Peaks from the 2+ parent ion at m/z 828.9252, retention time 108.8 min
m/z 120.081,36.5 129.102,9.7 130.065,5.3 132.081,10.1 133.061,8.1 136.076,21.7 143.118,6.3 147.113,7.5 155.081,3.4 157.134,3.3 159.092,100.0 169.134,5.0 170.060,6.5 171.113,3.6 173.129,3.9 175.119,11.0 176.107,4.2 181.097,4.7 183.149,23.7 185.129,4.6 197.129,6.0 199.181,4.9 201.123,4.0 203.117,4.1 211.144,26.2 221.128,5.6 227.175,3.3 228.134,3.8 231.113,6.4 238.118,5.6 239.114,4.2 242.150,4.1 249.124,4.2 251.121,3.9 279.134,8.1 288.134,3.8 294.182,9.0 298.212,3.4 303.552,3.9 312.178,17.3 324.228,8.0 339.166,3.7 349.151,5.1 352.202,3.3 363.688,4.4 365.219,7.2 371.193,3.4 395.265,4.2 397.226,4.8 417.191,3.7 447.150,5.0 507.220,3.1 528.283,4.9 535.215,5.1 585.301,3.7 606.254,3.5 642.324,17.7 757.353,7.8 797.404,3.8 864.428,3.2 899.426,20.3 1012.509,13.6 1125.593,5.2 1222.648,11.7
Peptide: FTWPLIAADGGYAFK (high)
Mods: none | Theoretical neutral mass: 1655.8348 Da | Mass error: +0.6 ppm | Bonds covered: 12 of 14 | Observed mass: 1655.836 Da | Order taken from the database: F1-T2
Peaks accounted for: Imm-F 120.081; y1-H2O 129.102; Imm-Y 136.076; y1 147.113; internal-IA-CO 157.134; Imm-W 159.092; internal-PL-CO 183.149; internal-IA 185.129; internal-LI-CO 199.181; internal-PL 211.144; a2 221.128; internal-LI 227.175; b2-H2O 231.113; b2 249.124; internal-TW 288.134; y2 294.182; internal-LIA 298.212; internal-PLI 324.228; internal-GGYA 349.151; y3 365.219; internal-IAAD 371.193; internal-PLIA 395.265; internal-WPL 397.226; b3-H2O 417.191; y4 528.283; y5 585.301; y6 642.324; y7 757.353; y9 899.426; y10 1012.509; y11 1125.593; y12 1222.648

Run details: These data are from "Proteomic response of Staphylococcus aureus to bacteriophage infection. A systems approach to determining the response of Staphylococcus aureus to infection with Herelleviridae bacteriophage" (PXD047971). The biological material was derived from Staphylococcus aureus. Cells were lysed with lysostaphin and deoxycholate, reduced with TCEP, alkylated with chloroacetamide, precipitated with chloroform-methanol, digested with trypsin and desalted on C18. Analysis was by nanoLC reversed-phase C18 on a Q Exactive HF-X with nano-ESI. Recorded for this sample: strain: SA191REV (sequence type 239); material: cells; medium: LB. The sample was digested using trypsin.